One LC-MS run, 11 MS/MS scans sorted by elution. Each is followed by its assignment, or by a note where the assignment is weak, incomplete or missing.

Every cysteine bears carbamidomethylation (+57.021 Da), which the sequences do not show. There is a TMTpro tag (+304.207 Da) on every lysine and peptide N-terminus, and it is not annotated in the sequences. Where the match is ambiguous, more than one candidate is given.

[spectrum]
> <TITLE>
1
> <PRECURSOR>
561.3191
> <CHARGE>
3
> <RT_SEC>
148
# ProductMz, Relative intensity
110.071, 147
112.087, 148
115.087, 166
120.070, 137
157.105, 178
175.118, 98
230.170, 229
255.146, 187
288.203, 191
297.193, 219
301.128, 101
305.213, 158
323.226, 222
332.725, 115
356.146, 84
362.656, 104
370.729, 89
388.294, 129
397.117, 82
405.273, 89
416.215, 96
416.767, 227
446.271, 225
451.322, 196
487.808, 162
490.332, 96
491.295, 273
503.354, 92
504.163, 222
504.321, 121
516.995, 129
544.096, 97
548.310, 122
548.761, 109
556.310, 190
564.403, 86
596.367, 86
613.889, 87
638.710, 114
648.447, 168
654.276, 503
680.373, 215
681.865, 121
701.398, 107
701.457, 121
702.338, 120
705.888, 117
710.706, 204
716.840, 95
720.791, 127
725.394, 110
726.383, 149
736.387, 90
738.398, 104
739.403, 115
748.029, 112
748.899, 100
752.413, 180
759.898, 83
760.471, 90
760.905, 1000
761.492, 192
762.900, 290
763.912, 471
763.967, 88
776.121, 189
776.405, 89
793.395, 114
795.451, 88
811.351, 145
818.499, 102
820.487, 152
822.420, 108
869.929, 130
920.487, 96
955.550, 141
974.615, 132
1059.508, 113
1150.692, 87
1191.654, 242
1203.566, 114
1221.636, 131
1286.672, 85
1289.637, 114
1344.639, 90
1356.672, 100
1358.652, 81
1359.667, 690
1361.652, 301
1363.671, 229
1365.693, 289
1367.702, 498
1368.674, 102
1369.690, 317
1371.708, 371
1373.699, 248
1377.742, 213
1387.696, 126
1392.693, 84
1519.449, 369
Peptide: WGCAAAGKPR
Match probability: 0.80
Explained peaks:
* 112.087 = imm. R-NH3
* 175.118 = y1
* 255.146 = y2-NH3
* 305.213 = whole tag
* 416.767 = y5++
* 487.808 = y7++
* 491.295 = b1
* 548.310 = b2
* 705.888 = b8++
* 761.492 = y4
* 974.615 = y7
* 1191.654 = y9

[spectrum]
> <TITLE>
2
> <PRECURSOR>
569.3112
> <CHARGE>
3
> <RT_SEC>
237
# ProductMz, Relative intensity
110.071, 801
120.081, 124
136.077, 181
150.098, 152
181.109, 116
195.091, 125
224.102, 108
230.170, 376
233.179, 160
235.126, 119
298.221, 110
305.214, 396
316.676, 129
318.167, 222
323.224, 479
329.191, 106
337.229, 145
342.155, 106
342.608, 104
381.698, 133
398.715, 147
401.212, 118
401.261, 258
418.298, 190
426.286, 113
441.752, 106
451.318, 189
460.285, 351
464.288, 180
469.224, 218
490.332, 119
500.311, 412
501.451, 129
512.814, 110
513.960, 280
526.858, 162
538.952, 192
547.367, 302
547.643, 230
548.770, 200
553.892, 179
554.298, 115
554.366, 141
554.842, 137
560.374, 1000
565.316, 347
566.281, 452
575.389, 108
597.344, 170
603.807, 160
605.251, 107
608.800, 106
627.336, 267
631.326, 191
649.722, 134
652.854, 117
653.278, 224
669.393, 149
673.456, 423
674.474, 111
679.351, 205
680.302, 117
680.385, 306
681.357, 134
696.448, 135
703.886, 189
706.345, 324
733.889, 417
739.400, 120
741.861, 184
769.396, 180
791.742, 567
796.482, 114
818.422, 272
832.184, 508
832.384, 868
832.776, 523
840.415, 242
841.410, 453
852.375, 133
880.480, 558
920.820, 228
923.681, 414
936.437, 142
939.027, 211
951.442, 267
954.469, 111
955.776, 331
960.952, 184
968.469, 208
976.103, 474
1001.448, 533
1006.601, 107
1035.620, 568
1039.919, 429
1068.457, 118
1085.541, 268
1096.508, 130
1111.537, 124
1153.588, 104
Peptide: IAALQCM(+15.99)HALTR via the M+1 peak
Match probability: 0.55
Explained peaks:
* 110.071 = imm. H
* 305.214 = whole tag
* 418.298 = b1
* 460.285 = y4
* 547.643 = p-CH4SO+++
* 560.374 = b3
* 597.344 = y5
* 608.800 = y10++
* 673.456 = b4
* 680.385 = y6-CH4SO
* 840.415 = y7-CH4SO
* 968.469 = y8-CH4SO

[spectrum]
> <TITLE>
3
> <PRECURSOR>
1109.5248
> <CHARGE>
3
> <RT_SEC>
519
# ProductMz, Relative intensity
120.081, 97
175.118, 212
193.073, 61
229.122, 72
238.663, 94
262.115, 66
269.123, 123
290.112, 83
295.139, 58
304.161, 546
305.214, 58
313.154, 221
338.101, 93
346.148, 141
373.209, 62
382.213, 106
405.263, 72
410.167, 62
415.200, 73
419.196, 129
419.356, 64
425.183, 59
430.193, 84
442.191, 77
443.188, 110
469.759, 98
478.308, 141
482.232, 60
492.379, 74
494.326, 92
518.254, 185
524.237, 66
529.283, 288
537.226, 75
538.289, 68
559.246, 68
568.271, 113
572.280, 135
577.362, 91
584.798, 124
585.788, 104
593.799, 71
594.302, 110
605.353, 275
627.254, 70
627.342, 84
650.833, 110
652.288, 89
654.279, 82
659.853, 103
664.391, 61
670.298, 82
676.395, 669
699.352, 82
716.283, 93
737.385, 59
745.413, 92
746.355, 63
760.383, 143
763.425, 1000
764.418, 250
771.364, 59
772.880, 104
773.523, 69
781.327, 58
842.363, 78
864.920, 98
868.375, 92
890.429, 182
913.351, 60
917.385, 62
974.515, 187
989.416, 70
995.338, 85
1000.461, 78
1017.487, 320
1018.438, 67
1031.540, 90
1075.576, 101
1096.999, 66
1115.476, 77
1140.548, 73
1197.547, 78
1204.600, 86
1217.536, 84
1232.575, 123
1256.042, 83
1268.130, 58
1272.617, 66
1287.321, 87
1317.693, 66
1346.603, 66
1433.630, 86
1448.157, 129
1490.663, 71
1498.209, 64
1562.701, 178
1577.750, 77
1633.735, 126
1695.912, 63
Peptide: TAQASPNTELDFGGAAGSDVDQEEIVDER via the M+1 peak
Match probability: 0.99
Calculated monoisotopic mass: 3324.5554 Da; Cleavages seen: 15 of 28
Explained peaks:
* 120.081 = imm. F
* 175.118 = y1
* 262.115 = int FGG
* 304.161 = y2
* 305.214 = whole tag
* 442.191 = int PNTE
* 518.254 = y4
* 577.362 = a3
* 605.353 = b3
* 670.298 = int PNTELD
* 676.395 = b4
* 745.413 = b5-H2O
* 760.383 = y6
* 763.425 = b5
* 974.515 = b7
* 1000.461 = y8-NH3
* 1017.487 = y8
* 1075.576 = b8
* 1115.476 = y9-NH3
* 1204.600 = b9
* 1317.693 = b10
* 1346.603 = y11
* 1433.630 = y12
* 1490.663 = y13

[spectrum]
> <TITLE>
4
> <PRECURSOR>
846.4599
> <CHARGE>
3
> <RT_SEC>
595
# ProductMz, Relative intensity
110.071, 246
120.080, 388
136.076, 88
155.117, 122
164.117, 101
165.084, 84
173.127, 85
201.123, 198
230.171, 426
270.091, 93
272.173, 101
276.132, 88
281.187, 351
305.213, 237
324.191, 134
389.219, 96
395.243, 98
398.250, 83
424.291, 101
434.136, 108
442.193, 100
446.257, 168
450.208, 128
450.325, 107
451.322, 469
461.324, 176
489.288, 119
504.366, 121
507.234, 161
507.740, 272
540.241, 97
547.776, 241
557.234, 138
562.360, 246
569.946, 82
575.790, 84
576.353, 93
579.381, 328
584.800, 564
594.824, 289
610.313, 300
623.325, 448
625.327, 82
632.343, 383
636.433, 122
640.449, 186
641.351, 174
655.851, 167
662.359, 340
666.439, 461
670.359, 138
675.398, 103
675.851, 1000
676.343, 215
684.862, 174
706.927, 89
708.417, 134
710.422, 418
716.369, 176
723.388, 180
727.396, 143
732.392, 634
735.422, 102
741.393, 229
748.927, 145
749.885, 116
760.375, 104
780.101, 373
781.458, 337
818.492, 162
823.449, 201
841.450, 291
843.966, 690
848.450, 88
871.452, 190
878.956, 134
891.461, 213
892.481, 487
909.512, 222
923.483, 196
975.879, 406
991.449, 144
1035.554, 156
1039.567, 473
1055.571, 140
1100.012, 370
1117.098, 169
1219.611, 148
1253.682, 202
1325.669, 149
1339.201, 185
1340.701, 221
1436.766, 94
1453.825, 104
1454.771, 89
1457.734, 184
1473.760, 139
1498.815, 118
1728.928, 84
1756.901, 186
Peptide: RDPYSGSTISLFQAMQK
Match probability: 0.99
Calculated monoisotopic mass: 2536.3605 Da; Cleavages seen: 12 of 16
Explained peaks:
* 120.080 = imm. F
* 136.076 = imm. Y
* 305.213 = whole tag
* 389.219 = int LFQ
* 451.322 = y1
* 461.324 = b1
* 562.360 = y2-NH3
* 575.790 = b8-H2O++
* 576.353 = b2
* 579.381 = y2
* 584.800 = b8++
* 632.343 = b9-H2O++
* 641.351 = b9++
* 675.851 = b10-H2O++
* 676.343 = b10-NH3++
* 684.862 = b10++
* 710.422 = y3
* 727.396 = y10-NH3++
* 732.392 = b11-H2O++
* 741.393 = b11++
* 781.458 = y4
* 878.956 = b13++
* 892.481 = y5-NH3
* 909.512 = y5
* 923.483 = b5
* 1039.567 = y6-NH3
* 1453.825 = y10-NH3
* 1728.928 = a13
* 1756.901 = b13

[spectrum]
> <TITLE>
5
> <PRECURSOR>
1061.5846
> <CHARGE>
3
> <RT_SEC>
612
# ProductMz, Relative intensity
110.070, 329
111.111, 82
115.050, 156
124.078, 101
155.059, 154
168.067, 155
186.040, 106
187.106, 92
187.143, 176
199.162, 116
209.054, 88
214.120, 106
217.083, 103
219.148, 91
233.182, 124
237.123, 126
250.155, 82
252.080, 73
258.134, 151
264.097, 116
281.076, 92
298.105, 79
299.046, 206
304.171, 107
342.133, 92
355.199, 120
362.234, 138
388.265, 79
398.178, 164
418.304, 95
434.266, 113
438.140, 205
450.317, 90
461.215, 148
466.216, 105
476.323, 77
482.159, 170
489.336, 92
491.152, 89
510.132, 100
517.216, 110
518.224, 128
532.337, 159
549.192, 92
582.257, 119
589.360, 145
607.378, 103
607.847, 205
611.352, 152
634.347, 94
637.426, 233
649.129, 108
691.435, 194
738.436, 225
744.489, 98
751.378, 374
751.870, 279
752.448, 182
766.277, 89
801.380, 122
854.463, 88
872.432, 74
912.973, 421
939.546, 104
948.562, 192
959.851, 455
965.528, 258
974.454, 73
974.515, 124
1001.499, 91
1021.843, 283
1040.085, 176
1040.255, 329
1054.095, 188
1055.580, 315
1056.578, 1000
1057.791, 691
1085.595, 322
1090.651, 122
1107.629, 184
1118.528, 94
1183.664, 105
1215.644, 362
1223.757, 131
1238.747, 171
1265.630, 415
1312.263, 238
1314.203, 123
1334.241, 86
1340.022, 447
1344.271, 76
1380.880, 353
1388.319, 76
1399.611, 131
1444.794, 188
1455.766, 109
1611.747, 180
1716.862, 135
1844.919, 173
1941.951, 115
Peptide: GAVLVCDM(+15.99)SSNFLSKPVDVSK via the M+1 peak
Match probability: 0.50
Explained peaks:
* 362.234 = b1
* 532.337 = b3
* 637.426 = y3
* 744.489 = b5
* 752.448 = y4
* 948.562 = y6
* 1055.580 = p-NH3+++
* 1215.644 = b17++
* 1314.203 = b19-NH3++
* 1380.880 = y7

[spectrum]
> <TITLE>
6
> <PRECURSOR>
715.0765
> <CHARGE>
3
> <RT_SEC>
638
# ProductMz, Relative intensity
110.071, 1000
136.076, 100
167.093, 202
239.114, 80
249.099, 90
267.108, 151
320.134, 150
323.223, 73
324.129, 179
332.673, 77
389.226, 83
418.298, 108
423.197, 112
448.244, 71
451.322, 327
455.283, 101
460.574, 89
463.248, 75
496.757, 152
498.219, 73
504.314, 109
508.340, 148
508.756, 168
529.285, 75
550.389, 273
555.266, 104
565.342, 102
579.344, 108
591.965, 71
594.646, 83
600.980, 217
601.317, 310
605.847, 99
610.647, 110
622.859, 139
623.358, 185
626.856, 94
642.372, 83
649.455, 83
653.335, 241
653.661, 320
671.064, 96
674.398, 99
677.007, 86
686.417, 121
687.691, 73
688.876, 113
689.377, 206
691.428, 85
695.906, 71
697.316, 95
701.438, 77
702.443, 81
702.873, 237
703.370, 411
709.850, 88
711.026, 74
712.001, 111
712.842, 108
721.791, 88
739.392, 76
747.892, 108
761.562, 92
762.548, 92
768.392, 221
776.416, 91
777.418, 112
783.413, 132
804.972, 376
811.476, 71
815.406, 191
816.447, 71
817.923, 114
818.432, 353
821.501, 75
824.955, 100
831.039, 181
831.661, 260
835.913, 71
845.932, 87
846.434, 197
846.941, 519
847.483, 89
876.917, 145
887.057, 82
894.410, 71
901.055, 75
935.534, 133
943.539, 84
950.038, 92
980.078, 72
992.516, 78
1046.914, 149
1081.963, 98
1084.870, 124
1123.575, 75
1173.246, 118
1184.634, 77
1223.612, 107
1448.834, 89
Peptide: AQCIQ(+0.98)SMTRLVVK
Match probability: 0.70
Also possible: AQCIQSMTRLVVK via the M+1 peak - 0.05
Explained peaks for the leading candidate:
* 451.322 = y1
* 504.314 = b2
* 550.389 = y2
* 649.455 = y3
* 747.892 = b10++
* 762.548 = y4
* 777.418 = b4

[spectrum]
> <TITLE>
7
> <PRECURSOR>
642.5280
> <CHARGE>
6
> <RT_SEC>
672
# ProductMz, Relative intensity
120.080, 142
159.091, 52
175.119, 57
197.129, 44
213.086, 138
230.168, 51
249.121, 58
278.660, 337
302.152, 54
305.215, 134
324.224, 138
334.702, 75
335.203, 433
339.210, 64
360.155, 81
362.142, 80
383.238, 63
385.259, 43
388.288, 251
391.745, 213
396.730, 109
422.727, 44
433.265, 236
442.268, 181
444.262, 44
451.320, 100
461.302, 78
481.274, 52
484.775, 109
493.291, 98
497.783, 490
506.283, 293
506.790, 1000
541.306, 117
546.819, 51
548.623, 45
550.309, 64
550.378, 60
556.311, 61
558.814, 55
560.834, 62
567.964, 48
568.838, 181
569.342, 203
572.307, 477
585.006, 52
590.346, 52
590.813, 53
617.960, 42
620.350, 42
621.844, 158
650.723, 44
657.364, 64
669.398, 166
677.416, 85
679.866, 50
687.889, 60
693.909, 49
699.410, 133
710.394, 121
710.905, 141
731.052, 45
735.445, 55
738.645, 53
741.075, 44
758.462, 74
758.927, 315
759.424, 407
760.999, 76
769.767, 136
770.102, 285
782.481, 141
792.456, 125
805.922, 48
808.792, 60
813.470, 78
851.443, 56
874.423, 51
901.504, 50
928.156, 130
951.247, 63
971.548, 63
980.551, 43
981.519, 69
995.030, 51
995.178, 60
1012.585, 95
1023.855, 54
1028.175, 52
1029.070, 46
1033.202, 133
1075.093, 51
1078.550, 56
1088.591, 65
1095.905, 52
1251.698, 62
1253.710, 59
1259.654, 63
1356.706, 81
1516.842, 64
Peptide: HNLITEMVALNPDFKPPADYKPPATR via the M+2 peak
Match probability: 0.99
Calculated monoisotopic mass: 3847.1276 Da; Cleavages seen: 17 of 25
Explained peaks:
* 120.080 = imm. F
* 175.119 = y1
* 213.086 = int PD
* 278.660 = b2++
* 302.152 = int MVA
* 305.215 = whole tag
* 335.203 = b3++
* 360.155 = int EMV
* 383.238 = b4-NH3++
* 391.745 = b4++
* 433.265 = b5-H2O++
* 442.268 = b1
* 444.262 = y4
* 497.783 = b6-H2O++
* 506.283 = y11+++
* 506.790 = b6++
* 541.306 = y5
* 556.311 = b2
* 568.838 = y7++
* 569.342 = y7++ M+1
* 572.307 = b7++
* 621.844 = b8++
* 657.364 = b9++
* 669.398 = b3
* 699.410 = y13+++
* 710.394 = y10++
* 758.927 = y11++
* 759.424 = y11++ M+1
* 770.102 = y15+++
* 782.481 = b4
* 792.456 = int PDFK
* 1012.585 = b6
* 1251.698 = y8
* 1516.842 = y11

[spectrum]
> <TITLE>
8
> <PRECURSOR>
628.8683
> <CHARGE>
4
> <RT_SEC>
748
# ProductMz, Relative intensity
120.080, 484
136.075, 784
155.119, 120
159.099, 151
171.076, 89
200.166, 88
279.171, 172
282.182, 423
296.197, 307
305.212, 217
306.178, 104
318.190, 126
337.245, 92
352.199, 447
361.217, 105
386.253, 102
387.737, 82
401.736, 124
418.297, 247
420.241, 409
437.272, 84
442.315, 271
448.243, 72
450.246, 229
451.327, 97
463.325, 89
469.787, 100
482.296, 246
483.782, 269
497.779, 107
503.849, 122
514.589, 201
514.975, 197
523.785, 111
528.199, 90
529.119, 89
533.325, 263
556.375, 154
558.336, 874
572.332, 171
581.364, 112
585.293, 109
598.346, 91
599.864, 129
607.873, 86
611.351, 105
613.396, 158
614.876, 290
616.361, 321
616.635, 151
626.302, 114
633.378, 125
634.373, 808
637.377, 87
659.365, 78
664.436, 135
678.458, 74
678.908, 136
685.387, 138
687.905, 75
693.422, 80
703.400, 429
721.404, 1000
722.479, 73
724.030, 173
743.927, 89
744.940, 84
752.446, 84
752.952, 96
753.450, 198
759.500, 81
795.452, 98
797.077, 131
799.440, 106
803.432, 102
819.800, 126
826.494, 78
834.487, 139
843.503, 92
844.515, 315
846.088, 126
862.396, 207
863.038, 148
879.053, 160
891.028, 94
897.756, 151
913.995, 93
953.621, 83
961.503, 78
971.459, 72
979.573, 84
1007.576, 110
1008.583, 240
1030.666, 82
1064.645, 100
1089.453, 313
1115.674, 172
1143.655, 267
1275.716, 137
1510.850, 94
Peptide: ISEPLYFMDNLKK via the M+2 peak
Match probability: 0.99
Calculated monoisotopic mass: 2509.4436 Da; Cleavages seen: 8 of 12
Explained peaks:
* 120.080 = imm. F
* 136.075 = imm. Y
* 305.212 = whole tag
* 418.297 = b1
* 442.315 = y2++
* 451.327 = y1
* 613.396 = y5++
* 616.361 = b3-H2O
* 634.373 = b3
* 678.908 = y6++
* 743.927 = y7-NH3++
* 752.446 = y7++
* 752.952 = y7++ M+1
* 753.450 = y7++ M+2
* 826.494 = b5-H2O
* 844.515 = b5
* 979.573 = a6
* 1007.576 = b6
* 1008.583 = b6 M+1

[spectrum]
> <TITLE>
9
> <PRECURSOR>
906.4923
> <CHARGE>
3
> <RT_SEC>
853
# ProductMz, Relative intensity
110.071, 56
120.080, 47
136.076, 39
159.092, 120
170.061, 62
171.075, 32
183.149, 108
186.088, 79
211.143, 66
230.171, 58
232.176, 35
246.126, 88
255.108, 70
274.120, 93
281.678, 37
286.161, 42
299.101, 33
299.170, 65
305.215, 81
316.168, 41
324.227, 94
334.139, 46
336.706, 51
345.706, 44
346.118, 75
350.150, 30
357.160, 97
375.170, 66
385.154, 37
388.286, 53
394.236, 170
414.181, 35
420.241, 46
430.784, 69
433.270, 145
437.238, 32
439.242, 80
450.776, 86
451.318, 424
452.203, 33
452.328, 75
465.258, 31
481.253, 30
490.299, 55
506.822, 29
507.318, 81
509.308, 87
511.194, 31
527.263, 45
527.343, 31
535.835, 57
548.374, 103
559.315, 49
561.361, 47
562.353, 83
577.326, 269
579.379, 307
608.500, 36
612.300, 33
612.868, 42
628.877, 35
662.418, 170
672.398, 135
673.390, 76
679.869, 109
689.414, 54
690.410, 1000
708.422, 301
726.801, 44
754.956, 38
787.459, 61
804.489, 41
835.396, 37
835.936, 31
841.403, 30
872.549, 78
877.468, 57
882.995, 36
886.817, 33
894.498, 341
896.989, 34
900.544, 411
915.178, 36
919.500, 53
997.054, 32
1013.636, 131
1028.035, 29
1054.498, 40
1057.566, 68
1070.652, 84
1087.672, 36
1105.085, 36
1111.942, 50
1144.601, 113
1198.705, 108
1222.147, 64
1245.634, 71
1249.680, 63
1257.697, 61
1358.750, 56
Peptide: QGSLPLLGQCLTSYWEQK via the M+1 peak
Match probability: 0.99
Calculated monoisotopic mass: 2715.4551 Da; Cleavages seen: 17 of 17
Explained peaks:
* 136.076 = imm. Y
* 159.092 = imm. W
* 183.149 = int LP-CO
* 186.088 = int GQ
* 211.143 = int LP
* 246.126 = int CL-CO
* 274.120 = int CL
* 281.678 = y2-NH3++
* 299.170 = int LGQ
* 305.215 = whole tag
* 324.227 = int LPL
* 345.706 = y3-H2O++
* 346.118 = int GQC
* 350.150 = int YW
* 357.160 = int CLT-H2O
* 375.170 = int CLT
* 433.270 = b1
* 439.242 = y4-NH3++
* 451.318 = y1
* 490.299 = b2
* 509.308 = int PLLGQ
* 559.315 = b3-H2O
* 562.353 = y2-NH3
* 577.326 = b3
* 579.379 = y2
* 662.418 = a4
* 672.398 = b4-H2O
* 673.390 = b4-NH3
* 679.869 = y8++
* 690.410 = b4
* 708.422 = y3
* 787.459 = b5
* 872.549 = a6
* 877.468 = y4-NH3
* 894.498 = y4
* 900.544 = b6
* 1013.636 = b7
* 1057.566 = y5
* 1070.652 = b8
* 1105.085 = y16-H2O++
* 1144.601 = y6
* 1198.705 = b9
* 1245.634 = y7
* 1358.750 = b10

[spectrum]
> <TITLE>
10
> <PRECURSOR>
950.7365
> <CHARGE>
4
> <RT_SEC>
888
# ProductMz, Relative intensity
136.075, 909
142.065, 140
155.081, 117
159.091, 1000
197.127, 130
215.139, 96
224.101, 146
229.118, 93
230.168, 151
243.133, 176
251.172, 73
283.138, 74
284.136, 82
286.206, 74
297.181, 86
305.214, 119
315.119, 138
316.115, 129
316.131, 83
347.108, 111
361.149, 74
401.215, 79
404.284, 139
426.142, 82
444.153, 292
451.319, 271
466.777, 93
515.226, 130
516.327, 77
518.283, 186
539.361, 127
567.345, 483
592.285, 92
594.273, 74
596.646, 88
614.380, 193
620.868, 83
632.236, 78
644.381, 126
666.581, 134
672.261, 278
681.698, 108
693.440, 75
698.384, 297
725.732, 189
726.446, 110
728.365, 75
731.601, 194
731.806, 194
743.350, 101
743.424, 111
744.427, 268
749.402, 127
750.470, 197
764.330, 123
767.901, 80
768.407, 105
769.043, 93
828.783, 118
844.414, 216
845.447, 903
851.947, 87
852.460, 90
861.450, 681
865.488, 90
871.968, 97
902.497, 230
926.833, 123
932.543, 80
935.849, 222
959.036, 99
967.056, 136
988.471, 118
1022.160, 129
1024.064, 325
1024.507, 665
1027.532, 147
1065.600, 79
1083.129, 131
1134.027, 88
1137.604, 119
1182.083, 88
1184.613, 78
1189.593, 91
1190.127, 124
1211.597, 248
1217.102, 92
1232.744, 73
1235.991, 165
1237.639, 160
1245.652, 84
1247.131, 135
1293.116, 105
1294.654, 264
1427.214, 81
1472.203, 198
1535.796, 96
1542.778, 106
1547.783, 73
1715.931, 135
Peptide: VYMYYWPGCEVEILGVRPTYCLEYK via the M+3 peak
Match probability: 0.90
Calculated monoisotopic mass: 3795.9000 Da; Cleavages seen: 10 of 24
Explained peaks:
* 136.075 = imm. Y
* 159.091 = imm. W
* 305.214 = whole tag
* 404.284 = b1
* 444.153 = int PGCE
* 451.319 = y1
* 567.345 = b2
* 614.380 = y2
* 672.261 = int PGCEVE
* 698.384 = b3
* 743.424 = y3
* 744.427 = y3 M+1
* 764.330 = int PTYCLE
* 845.447 = y11++
* 861.450 = b4
* 1024.507 = b5
* 1245.652 = y18++

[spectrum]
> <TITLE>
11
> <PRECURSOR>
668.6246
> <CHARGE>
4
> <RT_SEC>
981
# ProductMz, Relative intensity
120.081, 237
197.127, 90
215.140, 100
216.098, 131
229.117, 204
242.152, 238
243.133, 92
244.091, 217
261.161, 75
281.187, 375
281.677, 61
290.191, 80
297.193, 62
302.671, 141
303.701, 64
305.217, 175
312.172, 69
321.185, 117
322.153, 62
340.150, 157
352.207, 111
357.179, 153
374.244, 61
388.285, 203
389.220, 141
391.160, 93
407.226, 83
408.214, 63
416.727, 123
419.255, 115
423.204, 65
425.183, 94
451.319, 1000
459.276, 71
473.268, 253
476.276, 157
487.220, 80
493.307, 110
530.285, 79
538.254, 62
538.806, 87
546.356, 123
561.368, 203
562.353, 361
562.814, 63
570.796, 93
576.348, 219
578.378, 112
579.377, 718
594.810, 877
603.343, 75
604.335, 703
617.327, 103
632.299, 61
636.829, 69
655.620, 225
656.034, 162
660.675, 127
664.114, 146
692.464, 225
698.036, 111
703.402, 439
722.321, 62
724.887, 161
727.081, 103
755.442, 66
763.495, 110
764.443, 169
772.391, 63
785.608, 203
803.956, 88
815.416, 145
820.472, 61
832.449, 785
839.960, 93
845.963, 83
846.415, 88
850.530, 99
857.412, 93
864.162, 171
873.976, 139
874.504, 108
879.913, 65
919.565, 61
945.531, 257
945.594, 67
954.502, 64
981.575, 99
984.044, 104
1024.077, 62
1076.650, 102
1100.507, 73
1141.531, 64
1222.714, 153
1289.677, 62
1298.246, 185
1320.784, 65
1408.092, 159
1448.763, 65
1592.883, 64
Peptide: NGQVELNEFLQLMSAIQK via the M+1 peak
Match probability: 0.99
Calculated monoisotopic mass: 2669.4708 Da; Cleavages seen: 13 of 17
Explained peaks:
* 120.081 = imm. F
* 215.140 = int EL-CO
* 216.098 = int NE-CO
* 229.117 = int VE
* 243.133 = int EL
* 244.091 = int NE
* 261.161 = int FL
* 281.677 = y2-NH3++
* 290.191 = y2++
* 389.220 = int FLQ
* 391.160 = int NEF
* 419.255 = b1
* 451.319 = y1
* 476.276 = b2
* 561.368 = y2-H2O
* 562.353 = y2-NH3
* 576.348 = a3
* 579.377 = y2
* 603.343 = y8-NH3++
* 604.335 = b3
* 664.114 = p-NH3++++
* 692.464 = y3
* 703.402 = b4
* 763.495 = y4
* 815.416 = b5-NH3
* 832.449 = b5
* 850.530 = y5
* 945.531 = b6
* 981.575 = y6
* 1076.650 = y7-H2O
* 1222.714 = y8
* 1448.763 = b10

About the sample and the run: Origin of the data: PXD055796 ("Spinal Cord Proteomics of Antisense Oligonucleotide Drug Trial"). Species: Homo sapiens. Sample conditions: run type: fraction series; material: spinal cord tissue; extract: high-pH reversed-phase peptide fraction; fraction: 25. Protease for the digest: trypsin. MS/MS on Orbitrap Astral, fragmentation by HCD.